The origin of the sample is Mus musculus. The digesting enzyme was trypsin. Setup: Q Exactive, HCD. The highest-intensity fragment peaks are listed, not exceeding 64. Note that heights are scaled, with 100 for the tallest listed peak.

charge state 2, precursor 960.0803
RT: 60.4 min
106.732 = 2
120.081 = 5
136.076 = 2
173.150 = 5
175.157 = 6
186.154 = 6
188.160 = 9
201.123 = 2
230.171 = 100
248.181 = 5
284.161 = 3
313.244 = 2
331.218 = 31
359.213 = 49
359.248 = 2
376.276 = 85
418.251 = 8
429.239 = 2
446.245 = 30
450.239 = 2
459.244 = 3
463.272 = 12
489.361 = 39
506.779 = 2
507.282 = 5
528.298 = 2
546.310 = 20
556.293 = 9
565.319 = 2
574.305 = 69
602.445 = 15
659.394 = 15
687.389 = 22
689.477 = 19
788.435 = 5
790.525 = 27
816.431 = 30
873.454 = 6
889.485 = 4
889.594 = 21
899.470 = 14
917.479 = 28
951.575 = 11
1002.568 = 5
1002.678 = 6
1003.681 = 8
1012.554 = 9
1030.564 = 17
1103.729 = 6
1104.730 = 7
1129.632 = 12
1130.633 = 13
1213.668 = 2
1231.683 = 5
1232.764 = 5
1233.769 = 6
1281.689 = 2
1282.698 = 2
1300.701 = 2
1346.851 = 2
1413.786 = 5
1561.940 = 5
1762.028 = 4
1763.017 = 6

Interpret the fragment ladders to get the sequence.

Neutral mass 1918.146 Da (precursor m/z 960.0803, 2+).

Start at 19.018 (water plus a proton) and follow the y series from the C-terminus:
y1 376.276: +357.258 = K(+229.16)
y2 489.361: +113.085 = L/I
y3 602.445: +113.084 = L/I
y4 689.477: +87.032 = S
y5 790.525: +101.048 = T
y6 889.594: +99.069 = V
y7 1002.678: +113.084 = L/I
y8 1103.729: +101.051 = T
y9 1232.764: +129.035 = E
Going from the last y ion to the whole peptide (MH+): 686.39 = an unread stretch

b ladder from the N-terminus, baseline proton = 1.007:
b1 359.213: +358.206 = E with the terminal +229.16
b2 446.245: +87.032 = S
b3 574.305: +128.060 = Q
b4 687.389: +113.084 = L/I
b5 816.431: +129.042 = E
b6 917.479: +101.048 = T
b7 1030.564: +113.085 = L/I
b8 1129.632: +99.068 = V

With a calculated mass of 1918.139 Da, (tmt)-ESQIETLVTSLLK(tmt) is the matched peptide. The steps do not tell L from I, so the letters chosen there are not shown by the ladders.

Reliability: 99%
Explained peaks: 201.123 = VT internal; 230.171 = tag ion; 331.218 = a1+; 359.213 = b1+; 359.248 = y1-NH3+; 376.276 = y1+; 418.251 = a2+; 446.245 = b2+; 489.361 = y2+; 546.310 = a3+; 556.293 = b3-H2O+; 574.305 = b3+; 602.445 = y3+; 659.394 = a4+; 687.389 = b4+; 689.477 = y4+; 788.435 = a5+; 790.525 = y5+; 816.431 = b5+; 889.485 = a6+; 889.594 = y6+; 899.470 = b6-H2O+; 917.479 = b6+; 1002.568 = a7+; 1002.678 = y7+; 1003.681 = y7+ iso1; 1012.554 = b7-H2O+; 1030.564 = b7+; 1103.729 = y8+; 1104.730 = y8+ iso1; 1129.632 = b8+; 1130.633 = b8+ iso1; 1232.764 = y9+; 1233.769 = y9+ iso1